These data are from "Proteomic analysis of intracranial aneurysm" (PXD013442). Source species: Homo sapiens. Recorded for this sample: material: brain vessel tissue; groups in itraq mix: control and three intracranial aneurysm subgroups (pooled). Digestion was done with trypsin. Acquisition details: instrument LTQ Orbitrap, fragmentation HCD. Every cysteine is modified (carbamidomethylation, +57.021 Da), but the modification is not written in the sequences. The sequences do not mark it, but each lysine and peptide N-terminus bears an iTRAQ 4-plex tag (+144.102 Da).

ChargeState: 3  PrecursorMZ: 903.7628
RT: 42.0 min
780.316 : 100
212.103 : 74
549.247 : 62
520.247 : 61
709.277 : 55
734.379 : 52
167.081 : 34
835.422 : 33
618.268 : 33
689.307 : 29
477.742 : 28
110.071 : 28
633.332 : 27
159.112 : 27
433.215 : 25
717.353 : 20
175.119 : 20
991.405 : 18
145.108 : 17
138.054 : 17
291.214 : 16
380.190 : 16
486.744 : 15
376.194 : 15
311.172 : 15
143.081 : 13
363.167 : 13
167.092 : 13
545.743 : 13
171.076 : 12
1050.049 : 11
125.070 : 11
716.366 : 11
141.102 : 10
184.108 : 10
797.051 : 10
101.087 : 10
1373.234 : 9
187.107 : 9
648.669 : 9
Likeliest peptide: MSGECAPNVSVSVSTSHTTISGGGSR
Certainty: near certain
Modified residues: only the fixed ones
Formula: C105[13C]3H181N34[15N]O42S2
Theoretical neutral mass: 2708.2616 Da
Mass error: +1.8 ppm
Explained intensity: 72%
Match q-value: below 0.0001
Protein: Keratin, type II cytoskeletal 1 (KRT1, P04264)
Organism: Homo sapiens
Precursor neutral mass: 2708.267 Da
Order not fixed by the main ion series: M1-E4, P7-N8, V9-V11, S12-S16, G23-S25
Peak assignments: 175.12 = y1, 376.19 = y4, 433.22 = y5, 520.25 = y6, 633.33 = y7, 734.38 = y8, 835.42 = y9, 486.74 = y10^2, 717.35 = y15^2, 549.25 = b4, 709.28 = b5, 780.32 = b6, 991.41 = b8, 716.37 = y8-18, 477.74 = y10-18^2, 159.11 = int VS-28, 184.11 = int PN-28, 187.11 = int VS, 212.10 = int PN, 311.17 = int PNV, 110.07 = immonium H, 145.11 = intact tag